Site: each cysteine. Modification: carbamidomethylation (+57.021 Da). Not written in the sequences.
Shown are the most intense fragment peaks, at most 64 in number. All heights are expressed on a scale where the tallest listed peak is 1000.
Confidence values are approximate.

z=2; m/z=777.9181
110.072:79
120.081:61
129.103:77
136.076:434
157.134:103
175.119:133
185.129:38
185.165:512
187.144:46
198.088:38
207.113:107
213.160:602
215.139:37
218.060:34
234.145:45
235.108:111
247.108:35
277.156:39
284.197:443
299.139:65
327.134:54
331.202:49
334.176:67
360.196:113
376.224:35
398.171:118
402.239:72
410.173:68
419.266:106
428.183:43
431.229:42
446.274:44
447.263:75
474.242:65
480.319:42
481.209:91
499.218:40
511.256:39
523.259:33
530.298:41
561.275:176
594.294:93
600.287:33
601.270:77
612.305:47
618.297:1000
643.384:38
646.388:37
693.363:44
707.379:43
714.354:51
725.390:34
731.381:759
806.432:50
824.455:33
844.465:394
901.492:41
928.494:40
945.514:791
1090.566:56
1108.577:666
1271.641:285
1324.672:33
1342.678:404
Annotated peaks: 175.119 y1 +R, 360.196 y3 +GQ, 474.242 y4 +N, 561.275 y5 +S, 618.297 y6 +G, 731.381 y7 +I, 844.465 y8 +L, 945.514 y9 +T, 1108.577 y10 +Y, 1271.641 y11 +Y, 1342.678 y12 +A, 213.160 b2 +LV, 284.197 b3 +A, 447.263 b4 +Y, 824.455 b7 +YTL, 600.287 y6-H2O, 601.270 y6-NH3, 714.354 y7-NH3, 928.494 y9-NH3, 1090.566 y10-H2O, 1324.672 y12-H2O, 693.363 b6-H2O, 185.165 a2, 419.266 a4, 187.144 internal TL-CO, 207.113 internal AY-CO, 215.139 internal TL, 235.108 internal AY, 299.139 internal YY-CO, 327.134 internal YY, 334.176 internal VAY, 398.171 internal AYY, 410.173 internal YYT-H2O, 428.183 internal YYT, 499.218 internal AYYT, 136.076 Imm-Y
Suggested sequence: LVAYYTLIGSNGQR (high, 99%)
Modified residues: none
Monoisotopic mass: 1553.8202 Da
Backbone bonds with an ion: 11 of 13
Residues the ladder does not order: L1-V2, G12-Q13

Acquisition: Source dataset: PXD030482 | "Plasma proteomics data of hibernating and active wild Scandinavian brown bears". The sample is from Ursus arctos arctos. Conditions of this sample: material: blood plasma (EDTA); extract: 50K MWCO filter permeate. Enzymatic digestion was performed using trypsin. Fragmentation: HCD; instrument: Q Exactive HF.